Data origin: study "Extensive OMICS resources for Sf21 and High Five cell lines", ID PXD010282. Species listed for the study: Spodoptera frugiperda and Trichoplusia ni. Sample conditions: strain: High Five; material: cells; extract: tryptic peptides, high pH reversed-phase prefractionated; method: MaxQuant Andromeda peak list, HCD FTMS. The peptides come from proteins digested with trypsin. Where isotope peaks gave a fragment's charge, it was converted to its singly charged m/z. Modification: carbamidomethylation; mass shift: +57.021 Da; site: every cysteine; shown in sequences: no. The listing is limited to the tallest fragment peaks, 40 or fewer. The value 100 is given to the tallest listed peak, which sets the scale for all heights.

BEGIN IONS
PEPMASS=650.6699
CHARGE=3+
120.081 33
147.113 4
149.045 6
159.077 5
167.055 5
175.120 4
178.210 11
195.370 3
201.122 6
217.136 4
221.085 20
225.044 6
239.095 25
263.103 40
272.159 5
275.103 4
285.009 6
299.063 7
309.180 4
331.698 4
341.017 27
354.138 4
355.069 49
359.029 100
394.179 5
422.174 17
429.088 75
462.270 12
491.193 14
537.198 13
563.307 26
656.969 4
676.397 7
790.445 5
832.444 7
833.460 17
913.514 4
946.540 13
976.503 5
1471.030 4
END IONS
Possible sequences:
  SALFAEINQGENITSSLR, 0.90
Modifications: none
Bond coverage: 8 of 17
Protein: Adenylyl cyclase-associated protein (LOC118271515, A0A9R0D7G0)
Precursor neutral mass: 1948.988 Da
Residues the ladder does not order: S1-A2, F4-Q9, G10-E11, S15-L17
Peak labels: y1 +R at 175.120; y4 +SSL at 462.270; y5 +T at 563.307; y6 +I at 676.397; y7 +N at 790.445; y9 +GE at 976.503; b2 +SA at 159.077; b3 +L at 272.159; imm F at 120.081